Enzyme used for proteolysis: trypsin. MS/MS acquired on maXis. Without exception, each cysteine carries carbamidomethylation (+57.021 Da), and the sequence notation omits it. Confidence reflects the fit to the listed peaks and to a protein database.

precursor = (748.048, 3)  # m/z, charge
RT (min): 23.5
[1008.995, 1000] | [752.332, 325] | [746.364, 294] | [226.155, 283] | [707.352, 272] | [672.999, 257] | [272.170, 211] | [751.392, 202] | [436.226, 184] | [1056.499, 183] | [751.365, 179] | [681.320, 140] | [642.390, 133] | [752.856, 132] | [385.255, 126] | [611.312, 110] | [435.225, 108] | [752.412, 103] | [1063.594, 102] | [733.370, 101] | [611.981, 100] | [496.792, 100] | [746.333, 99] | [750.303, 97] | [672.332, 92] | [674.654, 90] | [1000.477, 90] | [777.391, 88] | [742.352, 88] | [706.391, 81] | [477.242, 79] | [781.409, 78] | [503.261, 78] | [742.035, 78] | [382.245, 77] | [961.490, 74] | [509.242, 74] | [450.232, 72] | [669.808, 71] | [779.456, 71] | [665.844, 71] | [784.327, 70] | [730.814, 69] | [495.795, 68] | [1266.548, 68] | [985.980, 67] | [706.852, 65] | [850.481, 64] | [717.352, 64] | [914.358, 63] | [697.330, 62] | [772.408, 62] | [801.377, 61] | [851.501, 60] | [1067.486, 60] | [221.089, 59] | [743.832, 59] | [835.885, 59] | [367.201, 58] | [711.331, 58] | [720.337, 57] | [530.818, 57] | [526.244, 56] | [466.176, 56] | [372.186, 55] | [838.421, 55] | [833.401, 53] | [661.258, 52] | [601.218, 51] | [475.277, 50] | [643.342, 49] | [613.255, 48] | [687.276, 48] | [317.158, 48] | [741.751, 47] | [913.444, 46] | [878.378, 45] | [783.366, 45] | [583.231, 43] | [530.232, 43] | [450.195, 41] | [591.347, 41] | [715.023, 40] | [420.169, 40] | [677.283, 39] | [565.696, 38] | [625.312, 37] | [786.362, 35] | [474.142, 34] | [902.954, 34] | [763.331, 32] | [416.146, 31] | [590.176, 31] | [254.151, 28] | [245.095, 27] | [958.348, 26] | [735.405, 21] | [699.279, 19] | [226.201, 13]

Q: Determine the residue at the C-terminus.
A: The residue is arginine (R).

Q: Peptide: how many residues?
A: Peptide length = 22 residues.

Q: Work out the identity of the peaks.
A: y2 +PR at 272.170 | y3 +L at 385.255 | y6 +SGL at 642.390 | y7 +H at 779.456 | y8 +A at 850.481 | y9++ +V at 475.277 | y11 +GG at 1063.594 | y16++ at 781.409 | y18++ +QD at 902.954 | y20++ +PD at 1008.995 | y20+++ at 672.999 | b2 +PK at 226.155 | b6 at 681.320 | b10++ at 526.244 | b20++ at 985.980 | y16-H2O++ at 772.408 | y20-NH3++ at 1000.477 | b7-H2O at 720.337 | b17-NH3++ at 835.885 | parent-H2O+++ at 742.035

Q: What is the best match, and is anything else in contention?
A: PKPDQDGANQQGGVAHSGLLPR, 99%